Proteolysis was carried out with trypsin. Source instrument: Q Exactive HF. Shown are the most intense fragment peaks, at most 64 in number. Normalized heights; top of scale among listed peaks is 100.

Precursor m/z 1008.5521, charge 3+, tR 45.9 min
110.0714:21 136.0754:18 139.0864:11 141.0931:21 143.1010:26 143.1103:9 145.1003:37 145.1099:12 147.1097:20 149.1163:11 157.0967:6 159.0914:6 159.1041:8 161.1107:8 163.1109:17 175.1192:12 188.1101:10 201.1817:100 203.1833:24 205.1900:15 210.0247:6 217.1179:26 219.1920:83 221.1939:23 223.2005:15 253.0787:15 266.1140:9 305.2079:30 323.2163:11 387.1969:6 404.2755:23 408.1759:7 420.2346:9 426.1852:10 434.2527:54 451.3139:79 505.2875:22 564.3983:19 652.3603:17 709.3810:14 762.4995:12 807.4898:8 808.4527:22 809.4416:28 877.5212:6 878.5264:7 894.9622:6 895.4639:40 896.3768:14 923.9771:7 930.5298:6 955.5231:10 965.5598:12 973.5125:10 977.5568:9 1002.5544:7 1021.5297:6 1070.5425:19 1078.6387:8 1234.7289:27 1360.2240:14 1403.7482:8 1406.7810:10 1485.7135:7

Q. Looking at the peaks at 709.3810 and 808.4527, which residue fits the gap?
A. They sit 99.0717 apart, and that matches valine (V) (residue mass 99.0684).

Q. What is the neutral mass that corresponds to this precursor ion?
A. M = (m/z − 1.00728) × 3 = 3022.634 Da.

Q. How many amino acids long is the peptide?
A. It has 20 residues.

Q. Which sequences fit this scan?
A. (itraq8)-EAFGVFDK(itraq8)DGN(deam)GVISANELK(itraq8)
Chance of being right: 0.98
Runners-up: -

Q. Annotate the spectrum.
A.
- y1, 451.3139
- y2, 564.3983
- y4, 807.4898
- y5, 878.5264
- y6, 965.5598
- y7, 1078.6387
- y9, 1234.7289
- y11, 1406.7810
- y13 2+, 977.5568
- b1, 434.2527
- b2, 505.2875
- b3, 652.3603
- b4, 709.3810
- b5, 808.4527
- b6, 955.5231
- b7, 1070.5425
- b9 2+, 809.4416
- b11 2+, 895.4639
- b12 2+, 923.9771
- b13 2+, 973.5125
- b14-NH3 2+, 1021.5297
- parent-H2O 3+, 1002.5544

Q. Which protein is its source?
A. Putative calmodulin-like (C7M84_000573, A0A3R7MMB8), residues 426 to 445.